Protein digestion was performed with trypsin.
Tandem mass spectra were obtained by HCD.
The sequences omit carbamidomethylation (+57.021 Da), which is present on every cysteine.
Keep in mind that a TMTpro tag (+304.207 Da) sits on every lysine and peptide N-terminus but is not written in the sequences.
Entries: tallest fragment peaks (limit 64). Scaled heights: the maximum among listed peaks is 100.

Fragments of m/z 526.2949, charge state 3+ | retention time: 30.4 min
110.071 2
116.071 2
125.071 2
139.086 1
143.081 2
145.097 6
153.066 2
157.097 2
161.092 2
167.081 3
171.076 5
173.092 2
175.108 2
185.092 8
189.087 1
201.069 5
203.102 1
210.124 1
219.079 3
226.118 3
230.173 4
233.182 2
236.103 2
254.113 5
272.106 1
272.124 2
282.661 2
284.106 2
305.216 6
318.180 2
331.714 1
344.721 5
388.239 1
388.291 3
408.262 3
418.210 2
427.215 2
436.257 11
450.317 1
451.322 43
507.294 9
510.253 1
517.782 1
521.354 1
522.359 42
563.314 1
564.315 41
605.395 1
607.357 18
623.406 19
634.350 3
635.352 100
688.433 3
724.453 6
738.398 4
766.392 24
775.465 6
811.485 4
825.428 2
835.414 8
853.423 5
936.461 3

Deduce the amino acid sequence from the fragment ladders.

The precursor appears at m/z 526.2949 with charge 3+; its neutral mass is 1575.863 Da.

y ladder, starting at 19.018 for water plus a proton, read from the C-terminus:
y1 451.322: +432.304 = K(+304.21)
y2 522.359: +71.037 = A
y3 623.406: +101.047 = T
y4 724.453: +101.047 = T
y5 811.485: +87.032 = S
Whole peptide (MH+) minus the last y ion: 765.39 = a stretch of undetermined residues

Starting from a proton (1.007), the b series reads from the N-terminus:
b1 436.257: +435.250 = M with the terminal +304.21
b2 507.294: +71.037 = A
b3 564.315: +57.021 = G
b4 635.352: +71.037 = A
b5 766.392: +131.040 = M
b6 853.423: +87.031 = S

Calculated mass 1575.861 Da; matched peptide MAGAMSTTAK.

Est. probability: 99%
Fragment annotation: 451.322 [y1 +K], 522.359 [y2 +A], 623.406 [y3 +T], 724.453 [y4 +T], 811.485 [y5 +S], 436.257 [b1 +M], 507.294 [b2 +A], 564.315 [b3 +G], 635.352 [b4 +A], 766.392 [b5 +M], 853.423 [b6 +S], 605.395 [y3-H2O], 835.414 [b6-H2O], 936.461 [b7-H2O], 408.262 [a1], 607.357 [a4], 738.398 [a5], 825.428 [a6], 145.097 [internal TA-CO], 161.092 [internal ST-CO], 171.076 [internal ST-H2O], 173.092 [internal TA], 175.108 [internal TT-CO], 185.092 [internal TT-H2O], 189.087 [internal ST], 201.069 [internal MS-H2O], 203.102 [internal TT], 219.079 [internal MS], 305.216 [intact tag]